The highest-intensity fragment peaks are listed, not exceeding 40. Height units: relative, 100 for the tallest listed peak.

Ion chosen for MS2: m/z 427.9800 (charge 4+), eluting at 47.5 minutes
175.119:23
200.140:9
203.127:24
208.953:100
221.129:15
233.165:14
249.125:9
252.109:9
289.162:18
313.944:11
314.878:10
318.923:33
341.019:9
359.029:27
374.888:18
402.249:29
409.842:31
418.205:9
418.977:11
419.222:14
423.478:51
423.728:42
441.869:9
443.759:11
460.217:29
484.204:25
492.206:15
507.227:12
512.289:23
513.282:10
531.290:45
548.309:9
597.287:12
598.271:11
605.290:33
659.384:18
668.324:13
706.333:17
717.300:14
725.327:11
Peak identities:
  175.12 y1 +R
  289.16 y2 +N
  402.25 y3 +L
  531.29 y4 +E
  659.38 y5 +K
  443.76 y7++ +NI
  512.29 y8++ +H
  513.28 y4-H2O
  484.20 b4-H2O
  597.29 b5-H2O
  598.27 b5-NH3
  668.32 b6-H2O
  460.22 b8-H2O++
  423.48 parent-H2O++++
  423.73 parent-NH3++++
  252.11 HN internal
ID: EDKELAHNIKELNR - very strong
Modifications: none | Calculated monoisotopic mass: 1707.8904 Da | Intensity explained: 44% | Bond coverage: 7 of 13 | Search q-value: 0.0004 | From protein: 1,4-beta-N-acetylmuramidase, putative (lytC, A0A0H2ZNC0) | Species: Streptococcus pneumoniae | Order not shown by the fragments: E1-A6, N8-I9

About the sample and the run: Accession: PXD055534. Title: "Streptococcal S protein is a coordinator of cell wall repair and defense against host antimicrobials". The sample comes from Streptococcus pneumoniae D39. The sample: strain: D39; material: cell lysate; medium: C+Y medium; time: exponential phase (OD600 0.2); extract: GFP-Trap pull-down. Enzymatic digestion was performed using trypsin. Analysis was carried out on Orbitrap Exploris 480.